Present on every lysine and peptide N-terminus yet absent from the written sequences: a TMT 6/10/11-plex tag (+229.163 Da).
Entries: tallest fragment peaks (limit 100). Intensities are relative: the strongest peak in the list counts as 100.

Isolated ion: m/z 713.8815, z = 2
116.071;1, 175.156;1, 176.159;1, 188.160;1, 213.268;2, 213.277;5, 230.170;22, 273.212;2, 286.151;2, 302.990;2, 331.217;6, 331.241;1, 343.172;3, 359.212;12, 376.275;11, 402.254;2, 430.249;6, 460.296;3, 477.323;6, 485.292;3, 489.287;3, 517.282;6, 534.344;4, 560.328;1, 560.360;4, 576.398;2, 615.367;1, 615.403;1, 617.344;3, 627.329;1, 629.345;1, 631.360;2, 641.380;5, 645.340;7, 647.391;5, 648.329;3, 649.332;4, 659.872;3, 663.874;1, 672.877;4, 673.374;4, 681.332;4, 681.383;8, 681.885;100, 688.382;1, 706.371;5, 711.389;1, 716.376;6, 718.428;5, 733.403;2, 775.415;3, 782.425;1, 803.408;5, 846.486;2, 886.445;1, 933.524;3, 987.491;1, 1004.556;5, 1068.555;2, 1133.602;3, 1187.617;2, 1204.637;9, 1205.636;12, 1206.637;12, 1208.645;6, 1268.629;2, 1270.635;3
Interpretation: EASQASM[+15.9949]TK
How sure: confident, 99%
Molecular formula: C53[13C]8H105N13[15N]2O21S
Cleavages seen: 8 of 8
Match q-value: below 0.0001
Organism: Equus caballus
Residues whose order the peaks leave open: none
Annotation: 376.275 y1; 477.323 y2; 711.389 y4; 782.425 y5; 1068.555 y8; 359.212 b1; 430.249 b2; 517.282 b3; 645.340 b4; 716.376 b5; 803.408 b6; 460.296 y2-NH3; 560.360 y3-CH4SO; 647.391 y4-CH4SO; 718.428 y5-CH4SO; 846.486 y6-CH4SO; 933.524 y7-CH4SO; 1004.556 y8-CH4SO; 627.329 b4-H2O; 886.445 b7-CH4SO; 987.491 b8-CH4SO; 331.217 a1; 402.254 a2; 489.287 a3; 617.344 a4; 688.382 a5; 775.415 a6; 681.885 prec-CH4SO^2+; 230.170 whole tag

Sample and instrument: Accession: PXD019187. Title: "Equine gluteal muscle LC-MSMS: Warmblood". The sample was prepared from Equus caballus. Conditions of this sample: strain: Warmblood; material: gluteus medius muscle; mixed groups: myofibrillar myopathy and control horses in one TMT10 set; extract: RIPA buffer protein extract, tryptic peptides. Digestion protease: trypsin. Instrument used: Q Exactive HF.